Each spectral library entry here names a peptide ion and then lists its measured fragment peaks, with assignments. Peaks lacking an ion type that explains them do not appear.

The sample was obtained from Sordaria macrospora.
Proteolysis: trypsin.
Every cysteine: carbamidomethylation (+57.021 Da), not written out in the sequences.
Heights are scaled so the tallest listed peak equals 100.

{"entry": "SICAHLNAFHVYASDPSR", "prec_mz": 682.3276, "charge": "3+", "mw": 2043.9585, "peak_list": [[173.128, 37, "a(2)+"], [175.119, 15, "y(1)+"], [201.123, 6, "b(2)+"], [209.140, 4, "internal HV-CO"], [237.134, 3, "internal HV"], [251.151, 3, "internal HL"], [342.176, 7, "y(3)-NH3+"], [359.203, 100, "y(3)+"], [361.154, 6, "b(3)+"], [369.133, 6, "internal CAH"], [516.249, 4, "y(9)++"], [541.255, 6, "a(5)+"], [561.261, 10, "y(5)+"], [562.276, 16, "y(15)+++"], [569.252, 7, "b(5)+"], [615.621, 6, "y(16)+++"], [625.807, 9, "b(11)++"], [632.301, 20, "y(6)+"], [707.342, 3, "b(12)++"], [738.863, 5, "y(13)++"], [795.363, 76, "y(7)+"], [807.393, 10, "y(14)++"], [842.915, 7, "y(15)++"], [843.887, 6, "b(15)++"], [867.415, 15, "b(8)+"], [894.430, 34, "y(8)+"], [922.928, 14, "y(16)++"], [997.464, 3, "b(9)-NH3+"], [1014.482, 50, "b(9)+"], [1031.496, 12, "y(9)+"], [1178.550, 6, "y(10)+"], [1249.584, 4, "y(11)+"], [1363.637, 8, "y(12)+"]]}
Confidence: 99%